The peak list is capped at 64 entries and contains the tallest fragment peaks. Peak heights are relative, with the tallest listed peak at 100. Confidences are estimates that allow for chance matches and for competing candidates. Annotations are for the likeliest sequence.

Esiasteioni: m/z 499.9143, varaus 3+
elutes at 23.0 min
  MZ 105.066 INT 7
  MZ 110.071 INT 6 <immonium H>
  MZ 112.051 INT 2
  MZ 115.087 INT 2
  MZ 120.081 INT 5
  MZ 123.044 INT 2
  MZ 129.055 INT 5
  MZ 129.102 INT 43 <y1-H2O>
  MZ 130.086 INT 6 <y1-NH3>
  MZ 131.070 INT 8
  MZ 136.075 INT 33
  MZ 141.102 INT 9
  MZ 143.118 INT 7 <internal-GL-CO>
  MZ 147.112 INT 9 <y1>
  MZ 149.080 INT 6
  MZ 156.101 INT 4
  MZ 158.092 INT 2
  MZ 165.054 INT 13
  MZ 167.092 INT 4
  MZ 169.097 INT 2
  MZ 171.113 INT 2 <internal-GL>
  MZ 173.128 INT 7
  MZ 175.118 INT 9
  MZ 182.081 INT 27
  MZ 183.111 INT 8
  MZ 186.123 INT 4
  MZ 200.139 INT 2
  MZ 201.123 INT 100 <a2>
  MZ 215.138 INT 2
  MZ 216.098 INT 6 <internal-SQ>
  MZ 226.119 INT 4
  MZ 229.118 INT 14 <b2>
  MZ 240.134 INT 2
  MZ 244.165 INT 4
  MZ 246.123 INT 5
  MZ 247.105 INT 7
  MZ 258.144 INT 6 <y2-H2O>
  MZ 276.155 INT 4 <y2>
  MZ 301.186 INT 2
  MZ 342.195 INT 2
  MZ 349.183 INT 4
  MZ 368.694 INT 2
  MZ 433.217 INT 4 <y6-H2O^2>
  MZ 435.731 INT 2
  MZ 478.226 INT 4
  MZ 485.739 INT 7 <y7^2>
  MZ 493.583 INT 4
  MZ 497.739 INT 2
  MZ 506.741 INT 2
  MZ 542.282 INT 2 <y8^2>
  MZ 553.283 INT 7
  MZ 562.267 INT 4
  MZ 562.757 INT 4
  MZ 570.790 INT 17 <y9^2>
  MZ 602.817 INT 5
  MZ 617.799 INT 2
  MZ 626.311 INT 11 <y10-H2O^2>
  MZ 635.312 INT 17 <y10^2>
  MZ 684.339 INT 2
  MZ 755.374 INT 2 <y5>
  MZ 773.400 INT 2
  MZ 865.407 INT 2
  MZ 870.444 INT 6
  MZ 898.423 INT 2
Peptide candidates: {"DLEGLSQRH[+57.0215]EEK": 0.60, "DLEGLSQRHE[+57.0215]EK": 0.10}
The site of the modification is ambiguous.

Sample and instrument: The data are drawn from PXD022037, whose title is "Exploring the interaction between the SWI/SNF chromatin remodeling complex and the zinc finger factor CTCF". Sample species: Homo sapiens. Experimental condition: strain: WiT49; material: cell lysate immunoprecipitate; genotype: CTCF overexpression; treatment: anti-CTCF immunoprecipitation; lysate pretreatment: Benzonase. Proteins were proteolysed with trypsin. Acquisition details: instrument Q Exactive HF, fragmentation HCD.